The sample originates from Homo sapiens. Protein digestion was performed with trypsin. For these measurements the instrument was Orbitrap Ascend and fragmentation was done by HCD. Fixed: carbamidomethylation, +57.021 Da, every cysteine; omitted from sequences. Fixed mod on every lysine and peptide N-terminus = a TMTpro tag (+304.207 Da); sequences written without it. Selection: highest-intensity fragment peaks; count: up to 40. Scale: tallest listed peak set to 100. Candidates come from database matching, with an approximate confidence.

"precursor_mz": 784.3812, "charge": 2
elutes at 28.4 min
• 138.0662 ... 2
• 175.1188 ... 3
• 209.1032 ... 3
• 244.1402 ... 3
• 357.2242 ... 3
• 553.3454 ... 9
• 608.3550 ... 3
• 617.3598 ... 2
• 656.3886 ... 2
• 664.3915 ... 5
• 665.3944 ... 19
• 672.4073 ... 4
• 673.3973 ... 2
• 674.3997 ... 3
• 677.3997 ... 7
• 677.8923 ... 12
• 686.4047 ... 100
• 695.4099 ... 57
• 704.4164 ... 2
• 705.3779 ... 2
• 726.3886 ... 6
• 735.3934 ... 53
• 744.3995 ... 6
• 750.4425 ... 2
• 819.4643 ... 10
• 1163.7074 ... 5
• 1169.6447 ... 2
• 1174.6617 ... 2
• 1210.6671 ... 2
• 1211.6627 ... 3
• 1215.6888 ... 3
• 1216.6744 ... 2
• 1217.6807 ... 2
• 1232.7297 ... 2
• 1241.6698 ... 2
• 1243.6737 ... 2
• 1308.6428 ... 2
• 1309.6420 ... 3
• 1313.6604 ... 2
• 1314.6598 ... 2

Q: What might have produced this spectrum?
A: TTSRS[Phospho]PVLS[Phospho]R
Confidence in the match: 98%

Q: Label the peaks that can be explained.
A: 735.39 -> precursor-H3PO4 2+, 819.46 -> b5-H3PO4, 553.35 -> y5-H3PO4, 175.12 -> y1, 244.14 -> y2-H3PO4, 357.22 -> y3-H3PO4, 750.44 -> b4

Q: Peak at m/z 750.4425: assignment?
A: The annotation at m/z 750.4425 is b4, which stands for the first 4 residues (TTSR), charge 1+.

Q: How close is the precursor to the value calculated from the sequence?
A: Calc. m/z 784.3819, error -0.9 ppm.

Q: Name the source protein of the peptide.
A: Mitogen-activated protein kinase kinase kinase kinase 4 (MAP4K4, O95819), residues 627 to 636.

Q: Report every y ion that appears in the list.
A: y1.